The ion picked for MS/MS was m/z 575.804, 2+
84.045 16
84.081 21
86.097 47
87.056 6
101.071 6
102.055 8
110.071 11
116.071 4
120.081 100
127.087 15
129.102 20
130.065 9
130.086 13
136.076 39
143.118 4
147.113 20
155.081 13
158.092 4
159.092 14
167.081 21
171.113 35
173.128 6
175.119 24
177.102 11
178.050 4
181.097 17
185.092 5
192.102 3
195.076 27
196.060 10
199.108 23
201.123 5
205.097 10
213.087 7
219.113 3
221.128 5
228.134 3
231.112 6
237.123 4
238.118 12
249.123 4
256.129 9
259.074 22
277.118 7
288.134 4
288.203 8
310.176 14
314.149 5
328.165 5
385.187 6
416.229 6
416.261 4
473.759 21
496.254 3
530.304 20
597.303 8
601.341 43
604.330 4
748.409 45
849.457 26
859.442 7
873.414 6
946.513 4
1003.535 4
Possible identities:
  FGPTFANQIR, confident
Explained intensity: 62% | Bonds covered: 9 of 9 | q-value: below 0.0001 | Organism: Aliivibrio salmonicida | Precursor neutral mass: 1149.593 Da | Residues the ladder does not order: none
Assignments:
84.045 16 Imm-Q-17
84.081 21 ?
86.097 47 Imm-L/I
87.056 6 Imm-N
101.071 6 Imm-Q
102.055 8 ?
110.071 11 ?
116.071 4 ?
120.081 100 Imm-F
127.087 15 int(GP-28)
129.102 20 ?
130.065 9 ?
130.086 13 ?
136.076 39 ?
143.118 4 ?
147.113 20 ?
155.081 13 int(GP)
158.092 4 y1-17
159.092 14 ?
167.081 21 ?
171.113 35 int(PT-28)
173.128 6 ?
175.119 24 y1
177.102 11 a2
178.050 4 ?
181.097 17 int(PT-18)
185.092 5 ?
192.102 3 ?
195.076 27 ?
196.060 10 ?
199.108 23 int(PT)
201.123 5 ?
205.097 10 b2
213.087 7 ?
219.113 3 int(FA)
221.128 5 int(TF-28)
228.134 3 ?
231.112 6 int(TF-18)
237.123 4 ?
238.118 12 int(GPT-18)
249.123 4 int(TF)
256.129 9 int(GPT)
259.074 22 ?
277.118 7 ?
288.134 4 ?
288.203 8 y2
310.176 14 ?
314.149 5 ?
328.165 5 ?
385.187 6 b4-18
416.229 6 y7-18(2+)
416.261 4 y3
473.759 21 y8(2+)
496.254 3 ?
530.304 20 y4
597.303 8 ?
601.341 43 y5
604.330 4 ?
748.409 45 y6
849.457 26 y7
859.442 7 ?
873.414 6 ?
946.513 4 y8
1003.535 4 y9

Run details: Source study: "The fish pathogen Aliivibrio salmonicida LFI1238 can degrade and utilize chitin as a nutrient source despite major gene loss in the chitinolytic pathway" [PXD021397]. The biological source of the sample is Aliivibrio salmonicida LFI1238. Proteolytic enzyme: trypsin. Mass spectrometer: Q Exactive. Fragmentation method: HCD.